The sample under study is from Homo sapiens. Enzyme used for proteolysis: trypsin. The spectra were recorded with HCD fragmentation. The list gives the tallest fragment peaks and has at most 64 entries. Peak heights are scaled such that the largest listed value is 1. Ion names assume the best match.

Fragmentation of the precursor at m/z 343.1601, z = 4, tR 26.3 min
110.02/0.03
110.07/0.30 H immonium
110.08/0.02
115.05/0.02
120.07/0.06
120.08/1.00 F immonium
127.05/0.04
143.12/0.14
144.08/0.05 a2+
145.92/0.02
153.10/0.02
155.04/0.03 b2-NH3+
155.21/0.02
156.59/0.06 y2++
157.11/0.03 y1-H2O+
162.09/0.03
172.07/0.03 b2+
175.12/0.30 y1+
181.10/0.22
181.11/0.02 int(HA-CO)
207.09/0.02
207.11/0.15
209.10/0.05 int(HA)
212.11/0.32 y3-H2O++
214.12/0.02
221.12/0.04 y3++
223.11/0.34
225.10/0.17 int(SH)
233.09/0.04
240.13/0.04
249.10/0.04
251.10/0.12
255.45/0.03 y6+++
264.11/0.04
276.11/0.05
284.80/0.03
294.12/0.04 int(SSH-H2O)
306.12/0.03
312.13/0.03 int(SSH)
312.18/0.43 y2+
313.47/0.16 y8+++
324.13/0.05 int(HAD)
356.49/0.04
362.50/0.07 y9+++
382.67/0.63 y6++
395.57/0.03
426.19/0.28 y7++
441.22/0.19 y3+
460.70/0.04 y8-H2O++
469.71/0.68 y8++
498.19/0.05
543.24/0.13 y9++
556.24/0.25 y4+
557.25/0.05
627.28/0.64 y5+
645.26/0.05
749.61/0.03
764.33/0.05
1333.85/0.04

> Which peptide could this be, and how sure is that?
1. NGLFSSHADEHR (confidence 99%)

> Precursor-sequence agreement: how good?
Compared with the calculated m/z (343.1615), the error amounts to -4.2 ppm.

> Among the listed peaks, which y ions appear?
y1, y2, y3, y4, y5, y6, y7, y8 and y9.

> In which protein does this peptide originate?
Ectonucleoside triphosphate diphosphohydrolase 7 (ENTPD7, Q9NQZ7), residues 461 to 472.